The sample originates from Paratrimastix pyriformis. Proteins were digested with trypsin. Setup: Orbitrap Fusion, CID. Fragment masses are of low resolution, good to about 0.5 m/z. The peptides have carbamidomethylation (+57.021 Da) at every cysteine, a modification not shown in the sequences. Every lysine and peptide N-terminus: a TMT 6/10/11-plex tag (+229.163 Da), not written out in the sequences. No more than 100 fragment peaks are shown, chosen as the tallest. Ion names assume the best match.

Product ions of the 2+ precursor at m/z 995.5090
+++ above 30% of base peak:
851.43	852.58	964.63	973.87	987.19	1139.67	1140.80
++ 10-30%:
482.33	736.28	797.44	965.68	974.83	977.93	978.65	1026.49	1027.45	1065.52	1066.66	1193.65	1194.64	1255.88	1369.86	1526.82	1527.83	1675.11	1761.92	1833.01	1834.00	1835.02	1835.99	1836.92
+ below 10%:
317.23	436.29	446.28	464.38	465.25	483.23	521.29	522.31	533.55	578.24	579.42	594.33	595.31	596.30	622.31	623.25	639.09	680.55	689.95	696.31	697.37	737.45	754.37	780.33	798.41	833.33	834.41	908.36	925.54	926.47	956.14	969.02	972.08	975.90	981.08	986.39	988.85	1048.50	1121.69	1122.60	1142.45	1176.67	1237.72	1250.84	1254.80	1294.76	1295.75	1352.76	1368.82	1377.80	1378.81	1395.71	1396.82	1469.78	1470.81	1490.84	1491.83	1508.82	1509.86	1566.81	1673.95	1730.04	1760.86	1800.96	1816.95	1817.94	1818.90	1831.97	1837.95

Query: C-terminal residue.
Arginine, i.e. R.

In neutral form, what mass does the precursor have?
The m/z less the proton mass (1.00728), all multiplied by 2, is 1989.003 Da.

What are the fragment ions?
482.33 = y4 | 595.31 = y5 | 696.31 = y6 | 797.44 = y7 | 925.54 = y8 | 1026.49 = y9 | 1139.67 = y10 | 1254.80 = y11 | 1368.82 = y12 | 1469.78 = y13 | 1526.82 = y14 | 1673.95 = y15 | 317.23 = b1 | 464.38 = b2 | 521.29 = b3 | 622.31 = b4 | 851.43 = b6 | 964.63 = b7 | 1065.52 = b8 | 1193.65 = b9 | 1294.76 = b10 | 1395.71 = b11 | 1121.69 = y10-H2O | 1237.72 = y11-NH3 | 1509.86 = y14-NH3 | 446.28 = b2-H2O | 1048.50 = b8-NH3 | 1176.67 = b9-NH3 | 1377.80 = b11-H2O | 1378.81 = b11-NH3 | 1490.84 = b12-H2O | 1491.83 = b12-NH3 | 436.29 = a2 | 594.33 = a4 | 483.23 = y4 M+1 | 522.31 = b3 M+1 | 596.30 = y5 M+1 | 623.25 = b4 M+1 | 697.37 = y6 M+1 | 852.58 = b6 M+1 | 926.47 = y8 M+1 | 965.68 = b7 M+1 | 1194.64 = b9 M+1 | 1295.75 = b10 M+1

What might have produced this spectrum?
SFGTNDLTQTTLGYSR
Confidence: confident

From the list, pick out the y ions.
y4, y5, y6, y7, y8, y9, y10, y11, y12, y13, y14 and y15.